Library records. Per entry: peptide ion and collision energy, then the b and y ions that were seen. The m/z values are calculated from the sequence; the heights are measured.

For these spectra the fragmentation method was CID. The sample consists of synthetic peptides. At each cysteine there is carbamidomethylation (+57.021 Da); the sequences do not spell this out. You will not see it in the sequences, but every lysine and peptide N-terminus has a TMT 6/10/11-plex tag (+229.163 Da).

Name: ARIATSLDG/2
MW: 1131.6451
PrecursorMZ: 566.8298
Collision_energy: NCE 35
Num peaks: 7
191.066 10 y2
415.258 40 b6^2+
457.308 40 b2
471.800 90 b7^2+
529.314 999 b8^2+
829.509 10 b6
942.593 20 b7

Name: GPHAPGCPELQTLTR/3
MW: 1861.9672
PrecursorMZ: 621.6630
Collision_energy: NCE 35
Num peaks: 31
261.155 120 b3^2+
276.167 20 y2
287.192 100 b1
296.674 100 b4^2+
345.200 20 b5^2+
373.711 60 b6^2+
384.244 40 b2
389.251 20 y3
430.745 10 y7^2+
453.726 360 b7^2+
479.272 170 y8^2+
490.298 80 y4
521.303 370 b3
559.287 130 y9^2+
566.774 150 b9^2+
587.798 40 y10^2+
592.340 999 b4
636.324 749 y11^2+
671.843 370 y12^2+
687.345 50 b11^2+
731.441 170 y6
737.869 30 b12^2+
746.415 60 b6
794.411 10 b13^2+
844.935 30 b14^2+
860.484 60 y7
906.445 110 b7
957.536 739 y8
1117.567 40 y9
1174.589 40 y10
1271.641 80 y11

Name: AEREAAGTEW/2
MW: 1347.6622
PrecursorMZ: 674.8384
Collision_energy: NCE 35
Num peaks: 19
205.097 20 y1
301.207 30 b1
393.719 40 b5^2+
429.238 50 b6^2+
430.250 90 b2
457.748 50 b7^2+
508.272 150 b8^2+
563.246 10 y5
572.793 999 b9^2+
586.351 40 b3
634.283 20 y6
715.394 50 b4
786.431 40 b5
857.468 50 b6
914.489 30 b7
919.427 80 y8
1015.537 50 b8
1048.469 20 y9
1144.580 80 b9

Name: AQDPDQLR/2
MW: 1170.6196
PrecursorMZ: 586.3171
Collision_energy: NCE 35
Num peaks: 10
175.119 10 y1
301.207 20 b1
416.262 210 y3
429.266 20 b2
544.293 999 b3
628.341 899 y5
756.373 180 b5
871.427 20 y7
884.431 30 b6
997.515 30 b7